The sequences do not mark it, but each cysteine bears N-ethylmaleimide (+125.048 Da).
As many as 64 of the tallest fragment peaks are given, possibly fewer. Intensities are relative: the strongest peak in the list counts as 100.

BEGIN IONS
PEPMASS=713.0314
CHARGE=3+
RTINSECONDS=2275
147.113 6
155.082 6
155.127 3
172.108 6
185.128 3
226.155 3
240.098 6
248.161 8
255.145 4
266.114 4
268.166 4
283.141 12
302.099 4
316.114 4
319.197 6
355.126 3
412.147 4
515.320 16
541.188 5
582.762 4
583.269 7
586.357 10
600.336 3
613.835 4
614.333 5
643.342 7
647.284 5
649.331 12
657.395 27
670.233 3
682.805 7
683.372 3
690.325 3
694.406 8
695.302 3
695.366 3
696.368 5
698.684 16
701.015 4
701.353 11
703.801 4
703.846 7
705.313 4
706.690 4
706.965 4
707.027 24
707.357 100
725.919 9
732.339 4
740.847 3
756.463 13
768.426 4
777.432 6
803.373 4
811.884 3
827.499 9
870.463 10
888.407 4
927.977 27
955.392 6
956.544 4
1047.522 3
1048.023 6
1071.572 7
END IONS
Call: [+26.0157]-QQDGEEPKKDEAVAAPVATK
Conf.: favoured
Ions assigned:
147.11 y1
155.08 b1
226.16 int(PK)
248.16 y2
255.15 a2
266.11 b2-NH3
268.17 int(APV)
283.14 b2
302.10 int(DGE)
316.11 int(GEE)
319.20 y3
515.32 y5
582.76 b10-NH3++
586.36 y6
600.34 y12++
647.28 b11-NH3++
657.40 y7
682.81 b12-NH3++
707.03 p-H2O+++
707.36 p-NH3+++
732.34 b13-NH3++
740.85 b13++
756.46 y8
768.43 y15-H2O++
777.43 y15++
803.37 b15-NH3++
811.88 b15++
827.50 y9
870.46 y17++
927.98 y18++
956.54 y10
1071.57 y11

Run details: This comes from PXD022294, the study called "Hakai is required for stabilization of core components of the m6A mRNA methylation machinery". The sample derives from Drosophila melanogaster. The sample: strain: S2R+; material: cells; silac mix: Hakai knockdown (heavy) vs lacZ control knockdown (light), forward. The sample was digested using trypsin. MS2 spectra: HCD, acquired on Q Exactive Plus.